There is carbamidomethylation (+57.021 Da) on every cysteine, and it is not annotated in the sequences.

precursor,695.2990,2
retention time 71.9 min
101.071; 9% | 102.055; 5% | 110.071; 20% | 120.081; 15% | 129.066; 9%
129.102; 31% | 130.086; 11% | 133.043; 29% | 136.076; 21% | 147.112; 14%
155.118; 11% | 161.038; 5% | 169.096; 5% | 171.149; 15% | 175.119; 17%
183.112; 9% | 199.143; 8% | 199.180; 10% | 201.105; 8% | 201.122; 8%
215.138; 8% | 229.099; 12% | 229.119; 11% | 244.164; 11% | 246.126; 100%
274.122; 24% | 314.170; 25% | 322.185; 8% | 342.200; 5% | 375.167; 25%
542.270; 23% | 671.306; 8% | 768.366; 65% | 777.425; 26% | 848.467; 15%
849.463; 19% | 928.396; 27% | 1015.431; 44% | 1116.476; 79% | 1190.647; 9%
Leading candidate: CLTSCPEGYFR
Reliability: high
Intensity explained: 62%; Bonds covered: 8 of 10; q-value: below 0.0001; Source protein: PCSK5 (MEDL_50024, A0A8S3TV72); Taxon: Mytilus edulis; Measured neutral mass: 1388.583 Da
Labelled peaks:
175.119,y1
322.185,y2
542.270,y4
671.306,y5
768.366,y6
928.396,y7
1015.431,y8
1116.476,y9
274.122,b2
375.167,b3
133.043,a1
246.126,a2
215.138,int(LT)
102.055,imm E
120.081,imm F
136.076,imm Y

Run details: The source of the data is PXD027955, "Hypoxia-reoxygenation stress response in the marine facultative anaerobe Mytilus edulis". The sample originates from Mytilus edulis. The sample: material: digestive gland mitochondria; extract: phosphoprotein enrichment; treatment: hypoxia-reoxygenation (10 min anoxia, 15 min reoxygenation). Protease for the digest: trypsin. Source instrument: Q Exactive.